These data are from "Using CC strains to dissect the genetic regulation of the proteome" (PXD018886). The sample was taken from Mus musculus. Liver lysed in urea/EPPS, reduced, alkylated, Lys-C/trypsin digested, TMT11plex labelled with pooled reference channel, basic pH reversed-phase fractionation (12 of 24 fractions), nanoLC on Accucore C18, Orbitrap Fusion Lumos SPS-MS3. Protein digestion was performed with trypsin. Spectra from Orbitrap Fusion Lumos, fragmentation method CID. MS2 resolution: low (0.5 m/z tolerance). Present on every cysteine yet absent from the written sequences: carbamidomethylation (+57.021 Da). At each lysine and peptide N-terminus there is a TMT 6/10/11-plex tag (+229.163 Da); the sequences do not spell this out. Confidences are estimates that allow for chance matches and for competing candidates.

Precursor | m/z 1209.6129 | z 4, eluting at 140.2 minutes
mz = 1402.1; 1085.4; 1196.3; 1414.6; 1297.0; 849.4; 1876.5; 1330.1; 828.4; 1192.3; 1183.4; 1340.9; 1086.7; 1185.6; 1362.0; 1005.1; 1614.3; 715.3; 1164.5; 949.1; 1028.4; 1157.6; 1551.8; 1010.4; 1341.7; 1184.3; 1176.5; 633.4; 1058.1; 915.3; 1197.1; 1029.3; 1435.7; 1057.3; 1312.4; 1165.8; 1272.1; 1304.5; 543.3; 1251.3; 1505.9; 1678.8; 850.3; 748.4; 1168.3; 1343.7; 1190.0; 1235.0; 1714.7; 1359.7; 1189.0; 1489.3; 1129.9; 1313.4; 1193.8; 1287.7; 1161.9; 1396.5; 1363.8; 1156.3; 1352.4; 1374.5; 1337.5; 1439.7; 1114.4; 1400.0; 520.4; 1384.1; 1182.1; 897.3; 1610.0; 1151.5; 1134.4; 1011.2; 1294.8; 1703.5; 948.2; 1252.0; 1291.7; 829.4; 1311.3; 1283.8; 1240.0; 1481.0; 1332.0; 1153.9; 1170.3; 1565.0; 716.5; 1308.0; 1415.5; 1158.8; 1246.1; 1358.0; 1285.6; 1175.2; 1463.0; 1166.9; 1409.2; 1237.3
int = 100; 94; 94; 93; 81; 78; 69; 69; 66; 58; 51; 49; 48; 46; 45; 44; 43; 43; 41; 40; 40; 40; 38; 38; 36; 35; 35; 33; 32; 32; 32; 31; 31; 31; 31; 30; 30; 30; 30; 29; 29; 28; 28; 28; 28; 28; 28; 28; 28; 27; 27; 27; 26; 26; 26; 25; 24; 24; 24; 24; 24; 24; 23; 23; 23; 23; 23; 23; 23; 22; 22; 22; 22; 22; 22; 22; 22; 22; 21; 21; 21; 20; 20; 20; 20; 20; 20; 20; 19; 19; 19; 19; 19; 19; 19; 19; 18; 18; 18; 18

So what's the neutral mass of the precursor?
Multiplying (m/z − 1.00728) by 4 gives a neutral mass of 4834.422 Da.

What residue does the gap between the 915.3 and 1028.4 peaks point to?
The step is 113.1; leucine or isoleucine (L/I) has residue mass 113.1 and matches it.

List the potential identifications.
EEQVISLGPQVAEGENVFGVCHIFASFNDTFVHVTDLSGK (0.99)

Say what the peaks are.
520.4: y3, 633.4: y4, 748.4: y5, 849.4: y6, 1312.4: y21(2+), 1340.9: y22(2+), 1414.6: y23(2+), 1678.8: y28(2+), 1374.5: y36(3+), 715.3: b4, 828.4: b5, 915.3: b6, 1028.4: b7, 1362.0: b23(2+), 1435.7: b24(2+), 897.3: b6-H2O, 1010.4: b7-H2O, 1164.5: b9-H2O, 543.3: y8(2+) or b8(2+), 948.2: y7 or y15(2+), 1057.3: y26(3+) or y17(2+), 1085.4: y8 or b8, 716.5: b4 isotope, 829.4: b5 isotope, 850.3: y6 isotope, 1011.2: b7-H2O isotope, 1029.3: b7 isotope

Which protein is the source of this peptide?
Small ribosomal subunit protein uS11 (Rps14, P62264), residues 11 to 50.

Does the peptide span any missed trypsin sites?
The peptide contains none.